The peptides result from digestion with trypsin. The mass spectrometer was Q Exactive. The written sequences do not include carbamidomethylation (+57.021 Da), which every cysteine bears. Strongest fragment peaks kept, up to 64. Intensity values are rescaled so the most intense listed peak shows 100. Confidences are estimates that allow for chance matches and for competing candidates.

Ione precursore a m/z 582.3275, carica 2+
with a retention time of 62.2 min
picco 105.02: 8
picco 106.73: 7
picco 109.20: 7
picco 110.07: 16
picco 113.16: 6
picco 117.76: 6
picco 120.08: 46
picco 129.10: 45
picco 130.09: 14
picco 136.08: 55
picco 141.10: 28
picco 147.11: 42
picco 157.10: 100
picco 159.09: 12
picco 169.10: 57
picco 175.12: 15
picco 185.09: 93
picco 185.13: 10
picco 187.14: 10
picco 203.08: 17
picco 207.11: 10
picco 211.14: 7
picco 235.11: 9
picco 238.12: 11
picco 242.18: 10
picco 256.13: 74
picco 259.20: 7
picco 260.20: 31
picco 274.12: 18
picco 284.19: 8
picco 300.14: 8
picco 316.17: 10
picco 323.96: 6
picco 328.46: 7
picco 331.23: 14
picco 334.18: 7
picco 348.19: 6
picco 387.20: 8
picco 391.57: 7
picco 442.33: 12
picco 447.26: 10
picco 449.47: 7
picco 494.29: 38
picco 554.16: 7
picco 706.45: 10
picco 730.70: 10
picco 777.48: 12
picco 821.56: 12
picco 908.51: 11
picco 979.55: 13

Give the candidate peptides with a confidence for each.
{"SPAMALVYALK": 0.99}

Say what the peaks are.
129.10 (y(1)-H2O); 130.09 (y(1)-NH3); 136.08 (Y immonium); 141.10 (internal PA-CO); 147.11 (y(1)); 157.10 (a(2)); 169.10 (internal PA); 185.09 (b(2)); 185.13 (internal AL); 203.08 (internal AM); 207.11 (internal YA-CO); 235.11 (internal YA); 238.12 (b(3)-H2O); 242.18 (y(2)-H2O); 256.13 (b(3)); 260.20 (y(2)); 274.12 (internal AMA); 284.19 (internal ALV); 300.14 (internal PAM); 316.17 (internal MAL); 331.23 (y(3)); 334.18 (internal VYA); 348.19 (internal YAL); 387.20 (internal AMAL); 447.26 (internal ALVY); 494.29 (y(4)); 706.45 (y(6)); 777.48 (y(7)); 908.51 (y(8)); 979.55 (y(9))

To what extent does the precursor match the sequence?
Against the calculated m/z of 582.3283, the error is -1.3 ppm.

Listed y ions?
y1, y2, y3, y4, y6, y7, y8 and y9.

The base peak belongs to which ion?
The ion observed at m/z 157.10 is a(2). It represents the first 2 residues (SP), charge 1+, minus CO.

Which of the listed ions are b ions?
b2 and b3.